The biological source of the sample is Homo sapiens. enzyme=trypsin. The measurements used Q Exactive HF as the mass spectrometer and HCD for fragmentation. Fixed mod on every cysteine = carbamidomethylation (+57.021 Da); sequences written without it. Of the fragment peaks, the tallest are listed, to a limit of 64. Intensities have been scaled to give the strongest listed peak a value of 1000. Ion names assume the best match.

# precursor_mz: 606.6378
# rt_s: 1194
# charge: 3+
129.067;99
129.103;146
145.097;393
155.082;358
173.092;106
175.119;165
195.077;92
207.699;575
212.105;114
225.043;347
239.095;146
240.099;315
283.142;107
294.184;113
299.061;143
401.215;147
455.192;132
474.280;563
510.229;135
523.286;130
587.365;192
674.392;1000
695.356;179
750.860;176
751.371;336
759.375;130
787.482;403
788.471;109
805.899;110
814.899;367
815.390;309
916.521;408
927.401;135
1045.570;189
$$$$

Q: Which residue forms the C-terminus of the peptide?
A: That is arginine (R).

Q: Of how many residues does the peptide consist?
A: 16 residues long.

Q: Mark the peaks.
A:
175.119	y1+
474.280	y4+
587.365	y5+
294.184	y5++
674.392	y6+
787.482	y7+
916.521	y8+
1045.570	y9+
523.286	y9++
695.356	y12++
759.375	y13++
173.092	b2+
750.860	y13-NH3++
814.899	y14-NH3++
155.082	b2-H2O+
283.142	b3-H2O+
145.097	a2+

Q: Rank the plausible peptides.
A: ATQQNTEEELSLGNKR
Conf.: 99%

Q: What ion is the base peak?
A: The peak at m/z 674.392 belongs to y6+, i.e. the last 6 residues (SLGNKR), charge 1+.

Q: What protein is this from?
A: Pleckstrin homology domain-containing family S member 1 (PLEKHS1, Q5SXH7), residues 133 to 148.

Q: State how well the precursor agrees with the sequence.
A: Since the calculated m/z is 606.6378, the error works out to 0.0 ppm.

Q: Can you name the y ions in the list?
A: y1, y4, y5, y6, y7, y8, y9, y12 and y13.